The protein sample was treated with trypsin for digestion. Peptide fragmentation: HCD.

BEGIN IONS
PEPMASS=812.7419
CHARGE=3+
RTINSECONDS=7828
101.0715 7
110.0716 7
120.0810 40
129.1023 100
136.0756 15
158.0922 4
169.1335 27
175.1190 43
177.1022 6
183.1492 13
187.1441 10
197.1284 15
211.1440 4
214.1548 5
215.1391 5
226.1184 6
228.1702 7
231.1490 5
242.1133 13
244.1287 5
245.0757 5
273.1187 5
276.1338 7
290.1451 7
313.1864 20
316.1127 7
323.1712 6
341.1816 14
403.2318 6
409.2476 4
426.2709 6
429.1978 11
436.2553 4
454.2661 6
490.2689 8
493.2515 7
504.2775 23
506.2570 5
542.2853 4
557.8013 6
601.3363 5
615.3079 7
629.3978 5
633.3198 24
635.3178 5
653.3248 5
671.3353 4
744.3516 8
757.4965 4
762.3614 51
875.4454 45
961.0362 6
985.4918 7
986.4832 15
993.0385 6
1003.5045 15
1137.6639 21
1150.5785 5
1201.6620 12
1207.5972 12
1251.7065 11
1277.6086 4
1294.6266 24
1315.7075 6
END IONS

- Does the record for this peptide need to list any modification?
  Yes. Modification list: oxidation on M7.

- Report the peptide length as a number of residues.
  Residues: 20.

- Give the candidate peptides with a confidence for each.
  KVFDKYM[Oxidation]TISGFQIEETIDR
ID confidence: 0.99

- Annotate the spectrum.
  imm Q at 101.07 | imm F at 120.08 | imm Y at 136.08 | y1-NH3 at 158.09 | y1 at 175.12 | int(TI-CO) at 187.14 | int(TI-H2O) at 197.13 | b2-NH3 at 211.14 | int(TI) at 215.14 | b2 at 228.17 | y4-NH3(2+) at 244.13 | y2-NH3 at 273.12 | int(FQ) at 276.13 | y2 at 290.15 | y3 at 403.23 | b4 at 490.27 | y8-H2O(2+) at 493.25 | y4 at 504.28 | b8-H2O(2+) at 506.26 | b5-NH3 at 601.34 | y5 at 633.32 | b11-NH3(2+) at 635.32 | y6-H2O at 744.35 | y6 at 762.36 | y7 at 875.45 | y8-H2O at 985.49 | y8-NH3 at 986.48 | y8 at 1003.50 | y9 at 1150.58 | y10 at 1207.60 | y11-NH3 at 1277.61 | y11 at 1294.63
Likely co-fragmented peptide: SGPVILADEIKNPAM[Oxidation]EKLELVR [z=3] - b3 at 242.11 | b4 at 341.18 | b5 at 454.27 | y5 at 629.40 | y6 at 757.50 | y10 at 1201.66 | y11 at 1315.71